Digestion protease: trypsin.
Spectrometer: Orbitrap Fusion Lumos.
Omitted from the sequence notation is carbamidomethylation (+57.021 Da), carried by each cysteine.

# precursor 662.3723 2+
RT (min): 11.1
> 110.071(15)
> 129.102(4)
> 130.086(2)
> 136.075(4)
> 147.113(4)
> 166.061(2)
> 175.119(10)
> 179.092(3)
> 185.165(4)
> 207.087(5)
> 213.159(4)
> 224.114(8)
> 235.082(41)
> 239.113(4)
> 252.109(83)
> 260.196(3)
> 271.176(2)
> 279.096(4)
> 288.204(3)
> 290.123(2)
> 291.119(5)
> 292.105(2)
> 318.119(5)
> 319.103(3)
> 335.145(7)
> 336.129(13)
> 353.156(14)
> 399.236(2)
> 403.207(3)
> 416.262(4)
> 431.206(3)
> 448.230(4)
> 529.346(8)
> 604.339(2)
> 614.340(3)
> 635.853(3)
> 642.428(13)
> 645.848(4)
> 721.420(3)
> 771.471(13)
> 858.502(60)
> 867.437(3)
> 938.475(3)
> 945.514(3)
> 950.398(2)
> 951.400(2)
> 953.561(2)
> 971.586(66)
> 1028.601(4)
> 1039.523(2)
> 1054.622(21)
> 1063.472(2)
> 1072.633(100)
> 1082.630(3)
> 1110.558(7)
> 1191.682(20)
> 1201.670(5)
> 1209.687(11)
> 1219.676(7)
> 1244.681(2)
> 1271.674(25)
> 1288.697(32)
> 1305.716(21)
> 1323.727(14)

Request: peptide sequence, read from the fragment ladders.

From precursor m/z 662.3723 and charge 2+, the neutral mass comes to 1322.730 Da.

Starting from water plus a proton (19.018), the y series reads from the C-terminus:
y1 175.119: +156.101 = R
y2 288.204: +113.085 = L/I
y3 416.262: +128.058 = Q
y4 529.346: +113.084 = L/I
y5 642.428: +113.082 = L/I
y6 771.471: +129.043 = E
y7 858.502: +87.031 = S
y8 971.586: +113.084 = L/I
y9 1072.633: +101.047 = T
y10 1209.687: +137.054 = H
Last y ion to whole peptide (MH+): 114.05 = N

b series, reading in from the N-terminus, initial value a proton (1.007):
b2 252.109: +251.102 = possibly H + N
b3 353.156: +101.047 = T

Spectrum assigned to NHTLSELLQLR (calc. 1322.731 Da). The steps do not tell L from I, so the letters chosen there are not shown by the ladders.

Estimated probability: 99%
Matched peaks: 110.071 -> immonium H | 175.119 -> y1+ | 224.114 -> a2+ | 235.082 -> b2-NH3+ | 239.113 -> HT internal | 252.109 -> b2+ | 271.176 -> y2-NH3+ | 288.204 -> y2+ | 335.145 -> b3-H2O+ | 336.129 -> b3-NH3+ | 353.156 -> b3+ | 399.236 -> y3-NH3+ | 416.262 -> y3+ | 448.230 -> b4-H2O+ | 529.346 -> y4+ | 642.428 -> y5+ | 771.471 -> y6+ | 858.502 -> y7+ | 971.586 -> y8+ | 1054.622 -> y9-H2O+ | 1072.633 -> y9+ | 1191.682 -> y10-H2O+ | 1209.687 -> y10+ | 1323.727 -> p+